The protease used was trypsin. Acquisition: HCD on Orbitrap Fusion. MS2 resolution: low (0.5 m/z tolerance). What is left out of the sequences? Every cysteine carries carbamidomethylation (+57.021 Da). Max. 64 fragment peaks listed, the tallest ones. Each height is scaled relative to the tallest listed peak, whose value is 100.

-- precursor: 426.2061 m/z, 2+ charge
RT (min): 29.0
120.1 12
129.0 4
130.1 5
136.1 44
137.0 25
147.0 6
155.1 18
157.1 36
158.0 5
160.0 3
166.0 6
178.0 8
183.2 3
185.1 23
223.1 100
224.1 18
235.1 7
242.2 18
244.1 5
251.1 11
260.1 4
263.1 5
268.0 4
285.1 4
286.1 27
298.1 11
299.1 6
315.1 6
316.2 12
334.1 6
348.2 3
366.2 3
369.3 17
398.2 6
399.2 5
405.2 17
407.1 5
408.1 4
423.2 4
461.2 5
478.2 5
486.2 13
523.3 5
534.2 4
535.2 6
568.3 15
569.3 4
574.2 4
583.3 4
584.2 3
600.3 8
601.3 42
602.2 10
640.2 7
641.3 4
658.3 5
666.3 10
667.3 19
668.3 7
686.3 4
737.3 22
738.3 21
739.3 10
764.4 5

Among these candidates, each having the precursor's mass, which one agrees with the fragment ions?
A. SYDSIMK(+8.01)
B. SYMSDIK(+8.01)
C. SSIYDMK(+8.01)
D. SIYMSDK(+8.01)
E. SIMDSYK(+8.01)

A fits best.

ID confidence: very strong, 99%
Fragment assignments:
ion	m/z
y1	155.1
y2	286.1
y3	399.2
y4	486.2
y5	601.3
y6	764.4
b2	251.1
b3	366.2
y5-H2O	583.3
b3-H2O	348.2
a2	223.1
imm. Y	136.1
y5 13C	602.2